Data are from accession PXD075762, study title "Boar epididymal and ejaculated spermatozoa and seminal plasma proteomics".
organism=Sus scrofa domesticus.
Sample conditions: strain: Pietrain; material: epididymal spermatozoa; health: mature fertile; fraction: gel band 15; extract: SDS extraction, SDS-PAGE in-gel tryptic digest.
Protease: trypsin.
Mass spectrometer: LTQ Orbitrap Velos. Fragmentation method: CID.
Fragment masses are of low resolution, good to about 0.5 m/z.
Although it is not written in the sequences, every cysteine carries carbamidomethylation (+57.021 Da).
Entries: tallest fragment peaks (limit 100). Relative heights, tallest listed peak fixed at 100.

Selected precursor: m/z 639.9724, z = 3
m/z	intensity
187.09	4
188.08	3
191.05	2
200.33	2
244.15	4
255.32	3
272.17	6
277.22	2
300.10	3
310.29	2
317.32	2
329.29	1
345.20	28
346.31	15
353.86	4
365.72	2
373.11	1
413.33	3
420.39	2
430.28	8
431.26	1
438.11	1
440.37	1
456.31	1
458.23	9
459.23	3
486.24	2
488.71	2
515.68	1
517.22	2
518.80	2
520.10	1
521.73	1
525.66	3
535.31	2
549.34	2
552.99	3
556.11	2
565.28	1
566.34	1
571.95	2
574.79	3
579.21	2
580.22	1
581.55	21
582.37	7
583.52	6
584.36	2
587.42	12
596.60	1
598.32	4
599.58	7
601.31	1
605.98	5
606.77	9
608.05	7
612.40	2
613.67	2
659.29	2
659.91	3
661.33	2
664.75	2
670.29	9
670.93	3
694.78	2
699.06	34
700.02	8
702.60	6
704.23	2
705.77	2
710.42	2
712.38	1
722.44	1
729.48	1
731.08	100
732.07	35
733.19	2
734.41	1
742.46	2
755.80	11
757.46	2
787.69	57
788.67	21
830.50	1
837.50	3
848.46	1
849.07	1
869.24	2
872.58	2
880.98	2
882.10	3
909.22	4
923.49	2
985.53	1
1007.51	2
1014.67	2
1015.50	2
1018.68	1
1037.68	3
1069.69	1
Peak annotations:
345.20: b3
458.23: b4
459.23: b4+i
486.24: y4
552.99: y9(2+)
581.55: y10(2+)
587.42: y15(3+)
606.77: y16(3+)
702.60: y12(2+)
731.08: y13(2+)
757.46: b7
787.69: y14(2+)
909.22: y16(2+)
Peptide: TGWIGELGAM[Oxidation]RM[Oxidation]PSSHR (confidence 99%)
Elemental formula: C80H128N26O25S2 | Monoisotopic mass: 1916.8985 Da | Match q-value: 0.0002 | Source protein: Amine oxidase (IL4I1, A0A8D0TQD1) | Neutral mass: 1916.895 Da